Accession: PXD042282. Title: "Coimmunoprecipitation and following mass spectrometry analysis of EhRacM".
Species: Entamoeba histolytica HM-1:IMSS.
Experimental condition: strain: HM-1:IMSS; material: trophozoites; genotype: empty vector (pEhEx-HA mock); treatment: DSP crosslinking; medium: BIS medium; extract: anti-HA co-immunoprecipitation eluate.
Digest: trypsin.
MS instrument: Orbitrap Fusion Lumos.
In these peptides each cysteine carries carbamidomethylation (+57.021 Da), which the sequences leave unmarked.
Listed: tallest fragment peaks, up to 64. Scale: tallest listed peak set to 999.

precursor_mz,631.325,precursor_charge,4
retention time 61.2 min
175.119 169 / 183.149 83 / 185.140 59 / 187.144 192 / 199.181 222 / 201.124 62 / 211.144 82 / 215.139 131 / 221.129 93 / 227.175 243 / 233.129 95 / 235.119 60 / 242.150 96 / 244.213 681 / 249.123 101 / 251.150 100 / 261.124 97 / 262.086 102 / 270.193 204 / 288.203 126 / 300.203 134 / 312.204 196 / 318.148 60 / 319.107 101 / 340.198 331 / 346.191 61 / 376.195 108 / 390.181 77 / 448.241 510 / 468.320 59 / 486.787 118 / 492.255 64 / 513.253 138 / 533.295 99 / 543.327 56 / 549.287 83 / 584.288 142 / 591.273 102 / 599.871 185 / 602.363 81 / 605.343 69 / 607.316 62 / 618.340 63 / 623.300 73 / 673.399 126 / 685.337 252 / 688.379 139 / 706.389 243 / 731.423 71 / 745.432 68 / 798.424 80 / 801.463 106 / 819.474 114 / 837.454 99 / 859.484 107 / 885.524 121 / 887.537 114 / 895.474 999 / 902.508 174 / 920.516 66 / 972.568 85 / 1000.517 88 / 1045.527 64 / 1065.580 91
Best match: ITPHGTVITFENM[+15.9949]GLPLTAHSNR, 99%
Molecular formula: C110H176N32O34S | Calculated mass: 2521.2747 Da | Explained intensity: 51% | Bonds covered: 13 of 22 | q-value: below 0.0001 | Protein match: DnaJ family protein (EHI_022950, C4LUK8) | Protein's organism: Entamoeba histolytica | Measured neutral mass: 2521.271 Da | Stretches of unproven order: I1-T2, P3-T6, F10-M13, G14-L15, S21-N22
Fragment ions: 175.119 y1 +R, 376.195 y3 +SN, 513.253 y4 +H, 584.288 y5 +A, 685.337 y6 +T, 798.424 y7 +L, 895.474 y8 +P, 448.241 y8++, 1065.580 y10 +GL, 533.295 y10++, 215.139 b2 +IT, 607.316 b6, 706.389 b7 +V, 819.474 b8 +I, 920.516 b9 +T, 688.379 b7-H2O, 801.463 b8-H2O, 902.508 b9-H2O, 187.144 a2, 183.149 internal LP-CO, 201.124 internal TV, 211.144 internal LP, 221.129 internal TF-CO, 235.119 internal PH, 249.123 internal TF, 262.086 internal NM[+15.9949], 318.148 internal M[+15.9949]GL, 319.107 internal NM[+15.9949]G, 492.255 internal PHGTV, 605.343 internal PHGTVI